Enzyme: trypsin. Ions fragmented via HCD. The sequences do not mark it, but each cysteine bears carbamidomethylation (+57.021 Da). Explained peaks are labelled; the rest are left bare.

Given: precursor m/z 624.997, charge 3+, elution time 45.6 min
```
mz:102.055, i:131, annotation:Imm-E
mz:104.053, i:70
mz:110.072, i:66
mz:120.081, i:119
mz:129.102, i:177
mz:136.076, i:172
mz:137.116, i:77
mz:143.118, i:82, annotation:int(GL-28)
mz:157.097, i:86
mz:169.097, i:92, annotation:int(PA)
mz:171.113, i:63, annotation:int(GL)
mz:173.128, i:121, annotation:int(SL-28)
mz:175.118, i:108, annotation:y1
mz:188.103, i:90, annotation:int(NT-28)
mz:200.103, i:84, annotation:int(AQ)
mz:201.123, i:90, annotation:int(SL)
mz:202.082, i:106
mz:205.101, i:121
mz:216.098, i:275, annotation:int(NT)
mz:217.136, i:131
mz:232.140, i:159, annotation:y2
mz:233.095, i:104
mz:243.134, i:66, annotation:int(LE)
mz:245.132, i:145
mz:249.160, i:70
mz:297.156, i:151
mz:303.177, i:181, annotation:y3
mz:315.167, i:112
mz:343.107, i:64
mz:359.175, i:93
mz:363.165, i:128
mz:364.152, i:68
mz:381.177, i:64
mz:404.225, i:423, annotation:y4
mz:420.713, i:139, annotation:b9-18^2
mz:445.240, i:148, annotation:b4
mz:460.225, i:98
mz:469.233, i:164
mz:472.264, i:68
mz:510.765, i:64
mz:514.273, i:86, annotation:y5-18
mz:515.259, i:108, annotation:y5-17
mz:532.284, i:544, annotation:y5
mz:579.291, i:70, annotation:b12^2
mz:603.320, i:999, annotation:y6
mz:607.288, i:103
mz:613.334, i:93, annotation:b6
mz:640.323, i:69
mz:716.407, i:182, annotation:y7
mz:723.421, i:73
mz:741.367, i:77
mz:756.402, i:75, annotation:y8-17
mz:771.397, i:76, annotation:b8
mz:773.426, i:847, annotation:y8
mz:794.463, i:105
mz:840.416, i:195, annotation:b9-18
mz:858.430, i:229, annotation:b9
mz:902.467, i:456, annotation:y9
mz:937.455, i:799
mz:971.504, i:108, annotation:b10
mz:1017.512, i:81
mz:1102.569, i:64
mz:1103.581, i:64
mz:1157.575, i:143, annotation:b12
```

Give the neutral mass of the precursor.
Take the m/z, subtract 1.00728, multiply what remains by 3, and you get 1871.969 Da.

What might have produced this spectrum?
TKNTPASASLEGLAQTAGR
P(correct): 0.98
Other candidates: -

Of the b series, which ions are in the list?
b4, b6, b8, b9, b10 and b12.